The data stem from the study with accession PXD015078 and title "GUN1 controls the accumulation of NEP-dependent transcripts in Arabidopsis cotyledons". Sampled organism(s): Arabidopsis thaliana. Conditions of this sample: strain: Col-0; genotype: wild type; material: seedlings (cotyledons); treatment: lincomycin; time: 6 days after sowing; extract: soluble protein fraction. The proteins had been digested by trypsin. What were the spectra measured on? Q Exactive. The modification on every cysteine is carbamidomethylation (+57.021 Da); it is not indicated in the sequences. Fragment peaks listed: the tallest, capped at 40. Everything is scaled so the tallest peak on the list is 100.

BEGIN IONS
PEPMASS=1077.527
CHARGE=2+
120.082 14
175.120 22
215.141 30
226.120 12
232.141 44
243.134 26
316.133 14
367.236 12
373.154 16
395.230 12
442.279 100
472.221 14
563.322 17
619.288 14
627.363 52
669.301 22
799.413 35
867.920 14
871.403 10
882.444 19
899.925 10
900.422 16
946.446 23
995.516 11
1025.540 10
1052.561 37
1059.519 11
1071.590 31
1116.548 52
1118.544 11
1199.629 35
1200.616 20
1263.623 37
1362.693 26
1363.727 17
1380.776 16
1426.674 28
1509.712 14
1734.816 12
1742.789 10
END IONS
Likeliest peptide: ELIGPAM(ox)YFGLM(ox)GDGQPIGR
Certainty: 0.99
Modified residues: oxidation on M7 and oxidation on M12
Calculated mass: 2153.0285 Da
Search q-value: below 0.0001
Fragment ions:
* 442.28 = y4+
* 627.36 = y6+
* 1116.55 = y11+
* 232.14 = y2+
* 1263.62 = y12+
* 799.41 = y8+
* 1199.63 = y12-CH4SO+
* 215.14 = a2+
* 1426.67 = y13+
* 243.13 = b2+
* 1362.69 = y13-CH4SO+
* 946.45 = y9+
* 175.12 = y1+
* 882.44 = y9-CH4SO+
* 563.32 = b6-H2O+
* 900.42 = y17++ M+1
* 373.15 = internal-GPAM(ox)
* 316.13 = internal-PAM(ox)
* 120.08 = imm F
* 867.92 = y17-CH4SO++
* 1509.71 = y14-CH4SO+
* 226.12 = internal-QP
* 395.23 = b4-H2O+
* 1059.52 = y10+
* 871.40 = y16++
* 899.93 = y17++